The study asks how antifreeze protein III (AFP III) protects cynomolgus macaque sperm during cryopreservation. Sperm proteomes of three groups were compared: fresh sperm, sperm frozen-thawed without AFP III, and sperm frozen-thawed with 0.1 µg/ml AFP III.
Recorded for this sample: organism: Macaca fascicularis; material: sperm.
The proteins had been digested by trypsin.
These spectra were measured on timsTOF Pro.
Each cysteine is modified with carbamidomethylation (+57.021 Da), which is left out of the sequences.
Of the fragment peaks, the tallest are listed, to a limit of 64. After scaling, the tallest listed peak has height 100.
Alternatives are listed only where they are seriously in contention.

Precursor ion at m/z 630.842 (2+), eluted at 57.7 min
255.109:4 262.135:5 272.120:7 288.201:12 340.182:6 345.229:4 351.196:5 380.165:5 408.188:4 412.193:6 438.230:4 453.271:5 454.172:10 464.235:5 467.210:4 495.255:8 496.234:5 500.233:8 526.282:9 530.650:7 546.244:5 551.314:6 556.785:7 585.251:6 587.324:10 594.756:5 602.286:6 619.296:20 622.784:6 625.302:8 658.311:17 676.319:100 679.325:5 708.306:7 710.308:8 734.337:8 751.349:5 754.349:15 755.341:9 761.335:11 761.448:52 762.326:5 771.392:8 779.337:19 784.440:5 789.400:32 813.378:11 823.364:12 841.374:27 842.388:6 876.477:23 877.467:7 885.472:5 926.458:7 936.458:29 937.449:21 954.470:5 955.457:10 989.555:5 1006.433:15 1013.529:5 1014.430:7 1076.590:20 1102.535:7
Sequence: SPSLDPLLSGFK - 99%
Molecular formula: C58H93N13O18
Backbone bonds with an ion: 8 of 11
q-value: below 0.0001
Specificity: one end was not made by the enzyme
Stretches of unproven order: P6-L7, G10-K12
Annotated peaks: 272.120 [b3], 351.196 [y3], 438.230 [y4], 500.233 [b5], 551.314 [y5], 587.324 [y11 2+], 761.448 [y7], 876.477 [y8], 989.555 [y9], 1076.590 [y10]